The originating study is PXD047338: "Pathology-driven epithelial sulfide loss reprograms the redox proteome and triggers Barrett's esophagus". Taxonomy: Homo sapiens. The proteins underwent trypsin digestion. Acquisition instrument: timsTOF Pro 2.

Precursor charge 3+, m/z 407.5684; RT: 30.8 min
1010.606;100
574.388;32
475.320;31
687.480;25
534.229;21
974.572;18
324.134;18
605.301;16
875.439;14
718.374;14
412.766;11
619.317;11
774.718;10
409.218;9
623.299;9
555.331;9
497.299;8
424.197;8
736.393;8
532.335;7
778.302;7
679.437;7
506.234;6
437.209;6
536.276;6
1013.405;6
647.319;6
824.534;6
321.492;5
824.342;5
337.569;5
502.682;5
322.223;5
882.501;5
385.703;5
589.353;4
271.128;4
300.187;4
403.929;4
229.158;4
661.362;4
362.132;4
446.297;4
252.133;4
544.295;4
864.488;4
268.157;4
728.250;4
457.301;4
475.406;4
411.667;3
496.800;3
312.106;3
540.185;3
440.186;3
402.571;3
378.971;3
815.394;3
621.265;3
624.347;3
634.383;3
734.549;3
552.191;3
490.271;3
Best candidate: [-18.0106]-EVGEHLVSIKK 85%; something else 15%
PTMs: cyclisation to pyroglutamate on the N-terminus; Calculated monoisotopic mass: 1219.6925 Da; Mass error: -7.4 ppm; Bonds covered: 6 of 10
Peak assignments: 229.158 [y4-H2O^2] | 412.766 [y7^2] | 475.320 [y4] | 496.800 [y9-H2O^2] | 497.299 [y9-NH3^2] | 506.234 [a5] | 534.229 [b5] | 555.331 [y10^2] | 574.388 [y5] | 619.317 [a6] | 647.319 [b6] | 687.480 [y6] | 815.394 [b8-H2O] | 824.534 [y7] | 1010.606 [y9]